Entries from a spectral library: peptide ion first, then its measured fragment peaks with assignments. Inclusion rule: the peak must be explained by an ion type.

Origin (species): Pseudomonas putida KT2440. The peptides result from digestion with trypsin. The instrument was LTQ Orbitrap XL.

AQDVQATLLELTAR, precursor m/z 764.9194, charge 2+
175.119/0.235 y1
183.075/0.106 b2-NH3
200.102/0.387 b2
315.129/1.000 b3
414.197/0.055 b4
589.331/0.118 y5
702.412/0.219 y6
815.487/0.052 y7
916.546/0.440 y8
987.574/0.503 y9
1115.638/0.797 y10
1214.707/0.051 y11
1329.741/0.370 y12
Est. probability: 99%